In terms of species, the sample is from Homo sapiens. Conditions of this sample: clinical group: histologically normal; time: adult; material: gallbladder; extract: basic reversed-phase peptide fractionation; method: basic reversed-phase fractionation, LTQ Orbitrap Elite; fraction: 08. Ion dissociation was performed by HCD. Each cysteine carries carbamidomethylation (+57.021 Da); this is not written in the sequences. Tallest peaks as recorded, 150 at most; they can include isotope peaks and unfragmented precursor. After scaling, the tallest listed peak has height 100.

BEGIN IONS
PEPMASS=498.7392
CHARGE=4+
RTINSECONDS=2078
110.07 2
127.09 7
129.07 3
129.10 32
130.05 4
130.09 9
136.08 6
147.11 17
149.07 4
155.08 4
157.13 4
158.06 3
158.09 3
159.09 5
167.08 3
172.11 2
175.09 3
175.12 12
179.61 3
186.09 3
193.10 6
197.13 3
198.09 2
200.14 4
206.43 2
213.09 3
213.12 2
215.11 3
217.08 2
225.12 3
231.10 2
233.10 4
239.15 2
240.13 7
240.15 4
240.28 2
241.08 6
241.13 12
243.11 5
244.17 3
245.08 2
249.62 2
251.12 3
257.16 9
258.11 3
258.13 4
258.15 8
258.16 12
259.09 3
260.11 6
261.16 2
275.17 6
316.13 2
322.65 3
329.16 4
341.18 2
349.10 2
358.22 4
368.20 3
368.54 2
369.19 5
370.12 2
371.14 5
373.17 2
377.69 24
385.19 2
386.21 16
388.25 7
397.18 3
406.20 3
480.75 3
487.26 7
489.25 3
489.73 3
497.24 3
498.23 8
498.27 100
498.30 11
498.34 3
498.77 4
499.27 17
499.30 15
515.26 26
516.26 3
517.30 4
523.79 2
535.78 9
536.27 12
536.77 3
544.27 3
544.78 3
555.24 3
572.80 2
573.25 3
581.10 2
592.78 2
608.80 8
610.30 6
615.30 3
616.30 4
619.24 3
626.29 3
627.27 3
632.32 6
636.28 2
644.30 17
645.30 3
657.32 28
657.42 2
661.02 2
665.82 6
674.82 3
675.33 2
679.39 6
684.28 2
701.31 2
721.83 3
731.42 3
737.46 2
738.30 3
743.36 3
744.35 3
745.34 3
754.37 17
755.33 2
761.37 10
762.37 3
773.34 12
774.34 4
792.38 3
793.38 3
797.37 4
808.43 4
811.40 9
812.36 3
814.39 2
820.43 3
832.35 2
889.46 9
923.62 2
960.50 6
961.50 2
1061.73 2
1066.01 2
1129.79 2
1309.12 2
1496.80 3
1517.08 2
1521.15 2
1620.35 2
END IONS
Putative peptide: TRQEEEMQAKEDELQK (0.99)
Mods: none
Molecular formula: C80H134N24O33S
Calculated mass: 1990.9266 Da
Error: +0.6 ppm
Explained intensity: 43%
Species: Homo sapiens
Order not fixed by the main ion series: T1-R2
Identified fragments: y1-H2O+ at 129.10, b4+ at 515.26, b5+ at 644.30, y1+ at 147.11, b3+ at 386.21, b2-NH3+ at 241.13, b6+ at 773.34, y9-NH3++ at 536.27, b2+ at 258.16, y6+ at 761.37, y7+ at 889.46, y1-NH3+ at 130.09, y9-H2O++ at 535.78, y2-H2O+ at 257.16, y2-NH3+ at 258.15, y3+ at 388.25, a4+ at 487.26, y8+ at 960.50, y10++ at 610.30, y2+ at 275.17, y5+ at 632.32, internal MQ at 260.11, y11-H2O++ at 665.82, internal EE-H2O at 241.08, b3-NH3+ at 369.19, y4+ at 517.30, b6+ isotope at 774.34, a5+ at 616.30, internal AK at 200.14, b2-H2O+ at 240.15, a3+ at 358.22, b4++ at 258.13, b5++ at 322.65, y11++ at 674.82, a6+ at 745.34, y6-H2O+ at 743.36, y9-NH3++ isotope at 536.77, b4+ isotope at 516.26, b5+ isotope at 645.30, y8++ at 480.75, b5-NH3+ at 627.27, b5-H2O+ at 626.29, y5-NH3+ at 615.30, internal EE at 259.09, b3-H2O+ at 368.20, y6+ isotope at 762.37, y9++ at 544.78, internal QE at 258.11, y6-NH3+ at 744.35, y11++ isotope at 675.33, internal ED at 245.08, internal EE-CO at 231.10, b4-NH3++ at 249.62, internal KED at 373.17, b6-H2O+ at 755.33, y8+ isotope at 961.50, internal ED-CO at 217.08